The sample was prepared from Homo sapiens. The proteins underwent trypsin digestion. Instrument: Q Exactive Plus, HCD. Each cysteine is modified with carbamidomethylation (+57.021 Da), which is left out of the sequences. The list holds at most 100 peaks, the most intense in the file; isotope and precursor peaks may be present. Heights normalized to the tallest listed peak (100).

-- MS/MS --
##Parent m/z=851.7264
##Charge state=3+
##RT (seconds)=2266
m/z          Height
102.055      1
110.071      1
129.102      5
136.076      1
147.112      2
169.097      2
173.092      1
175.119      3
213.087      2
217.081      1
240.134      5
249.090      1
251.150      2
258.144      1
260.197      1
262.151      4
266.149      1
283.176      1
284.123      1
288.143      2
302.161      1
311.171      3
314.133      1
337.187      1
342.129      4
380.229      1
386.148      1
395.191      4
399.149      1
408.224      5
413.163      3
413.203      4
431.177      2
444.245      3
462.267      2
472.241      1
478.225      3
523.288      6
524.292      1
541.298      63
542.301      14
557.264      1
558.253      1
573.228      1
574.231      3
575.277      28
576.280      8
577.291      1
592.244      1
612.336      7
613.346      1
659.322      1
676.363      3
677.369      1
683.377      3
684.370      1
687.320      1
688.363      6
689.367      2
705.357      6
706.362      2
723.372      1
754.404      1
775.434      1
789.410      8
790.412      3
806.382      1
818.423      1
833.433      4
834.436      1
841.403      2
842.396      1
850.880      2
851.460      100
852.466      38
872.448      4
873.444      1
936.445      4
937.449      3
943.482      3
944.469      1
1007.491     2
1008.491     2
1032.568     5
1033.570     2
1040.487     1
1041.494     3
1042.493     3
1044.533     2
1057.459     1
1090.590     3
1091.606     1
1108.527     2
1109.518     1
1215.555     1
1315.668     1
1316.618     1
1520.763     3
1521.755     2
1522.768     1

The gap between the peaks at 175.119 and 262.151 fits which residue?
The gap is 87.032, which matches serine (S), residue mass 87.032.

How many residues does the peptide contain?
The peptide is 24 residues long.

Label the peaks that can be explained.
y1 +R: 175.119
y2 +S: 262.151
y4 +SE: 478.225
y5 +P: 575.277
y5 2+: 288.143
y6 +L: 688.363
y7 +T: 789.410
y8 +M[Oxidation]: 936.445
y9 +A: 1007.491
y10 +T: 1108.527
b4: 472.241
b8: 841.403
b12: 1215.555
y5-H2O: 557.264
y5-NH3: 558.253
y8-CH4SO: 872.448
y9-CH4SO: 943.482
y10-CH4SO: 1044.533
a4: 444.245
int. PSE: 314.133
imm E: 102.055
y5 M+1: 576.280
y6 M+1: 689.367
y7 M+1: 790.412
y8-CH4SO M+1: 873.444
y8 M+1: 937.449
y9 M+1: 1008.491

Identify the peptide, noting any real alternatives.
IKDDGPSQSESATETAM[Oxidation]TLPSESR (prob. 99%)